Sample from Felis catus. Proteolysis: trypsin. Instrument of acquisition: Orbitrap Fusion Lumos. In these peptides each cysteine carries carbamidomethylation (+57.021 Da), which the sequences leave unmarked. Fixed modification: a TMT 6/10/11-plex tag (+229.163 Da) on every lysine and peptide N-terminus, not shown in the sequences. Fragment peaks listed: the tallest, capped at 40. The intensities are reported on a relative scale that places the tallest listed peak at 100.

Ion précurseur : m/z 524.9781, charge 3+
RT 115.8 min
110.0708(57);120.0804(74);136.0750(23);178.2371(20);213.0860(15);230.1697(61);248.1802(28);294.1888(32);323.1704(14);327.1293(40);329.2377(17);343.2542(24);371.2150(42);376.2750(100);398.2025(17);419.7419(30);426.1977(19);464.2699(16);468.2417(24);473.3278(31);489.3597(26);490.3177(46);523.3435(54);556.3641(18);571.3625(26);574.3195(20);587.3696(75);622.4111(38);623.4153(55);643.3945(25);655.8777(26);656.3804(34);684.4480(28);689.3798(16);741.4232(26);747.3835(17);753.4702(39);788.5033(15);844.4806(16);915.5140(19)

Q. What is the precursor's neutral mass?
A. 1571.912 Da, obtained as 3 × (m/z − 1.00728).

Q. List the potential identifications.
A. ILDLCAAPGGK (very strong, 99%)

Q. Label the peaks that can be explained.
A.
376.2750 → y1
490.3177 → y3
587.3696 → y4
294.1888 → y4 2+
343.2542 → b1
571.3625 → b3
684.4480 → b4
844.4806 → b5
915.5140 → b6
230.1697 → tag ion

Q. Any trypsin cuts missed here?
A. The peptide contains none.

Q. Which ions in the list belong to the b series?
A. b1, b3, b4, b5 and b6.